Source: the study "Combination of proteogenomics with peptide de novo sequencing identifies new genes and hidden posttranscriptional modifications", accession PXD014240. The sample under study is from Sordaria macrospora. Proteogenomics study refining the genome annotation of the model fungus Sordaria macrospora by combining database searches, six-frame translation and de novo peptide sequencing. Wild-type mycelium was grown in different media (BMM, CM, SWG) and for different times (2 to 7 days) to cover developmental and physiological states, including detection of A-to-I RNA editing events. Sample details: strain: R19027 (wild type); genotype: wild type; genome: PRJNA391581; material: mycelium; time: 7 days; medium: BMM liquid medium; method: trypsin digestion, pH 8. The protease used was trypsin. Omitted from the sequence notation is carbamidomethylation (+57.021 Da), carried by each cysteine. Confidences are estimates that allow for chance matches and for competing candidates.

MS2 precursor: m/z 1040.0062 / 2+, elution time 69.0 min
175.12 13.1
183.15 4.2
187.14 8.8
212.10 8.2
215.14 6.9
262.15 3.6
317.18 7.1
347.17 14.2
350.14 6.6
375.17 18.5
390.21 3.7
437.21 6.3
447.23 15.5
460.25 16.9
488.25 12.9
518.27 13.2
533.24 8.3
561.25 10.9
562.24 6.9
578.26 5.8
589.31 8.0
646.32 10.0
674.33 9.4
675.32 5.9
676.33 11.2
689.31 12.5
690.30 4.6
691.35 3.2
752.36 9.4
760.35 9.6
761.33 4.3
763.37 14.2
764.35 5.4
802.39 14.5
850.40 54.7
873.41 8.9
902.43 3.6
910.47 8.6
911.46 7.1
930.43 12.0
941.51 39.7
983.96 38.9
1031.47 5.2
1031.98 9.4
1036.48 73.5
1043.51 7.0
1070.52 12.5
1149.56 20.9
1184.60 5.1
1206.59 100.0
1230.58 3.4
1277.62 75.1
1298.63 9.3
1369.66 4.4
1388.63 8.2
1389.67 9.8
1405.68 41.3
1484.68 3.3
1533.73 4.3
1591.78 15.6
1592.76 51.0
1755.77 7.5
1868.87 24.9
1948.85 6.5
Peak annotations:
mz,ion
175.12,y1 +R
262.15,y2 +S
390.21,y4 +GA
447.23,y5 +G
518.27,y6 +A
589.31,y7 +A
676.33,y8 +S
763.37,y9 +S
850.40,y10 +S
1036.48,y11 +W
1149.56,y12 +L
1206.59,y13 +G
1277.62,y14 +A
1405.68,y15 +Q
1591.78,y16 +W
1868.87,y19 +GGY
488.25,b5
674.33,b6 +W
802.39,b7 +Q
1298.63,b12-18
183.15,a2
460.25,a5
212.10,internal PGG
375.17,internal PGGY
561.25,internal PGGYW
689.31,internal PGGYWQ
Peptide: LPGGYWQAGLWSSSAAGGASR (prob. 99%)
Modifications: none
Molecular formula: C93H135N27O28
Share of listed intensity explained: 61%
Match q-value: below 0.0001
Protein match: Uncharacterized protein (SMACR_09052, A0A8S8ZI21)
Neutral mass: 2077.998 Da
Residues the ladder does not order: L1-P2, G3-Y5, G18-A19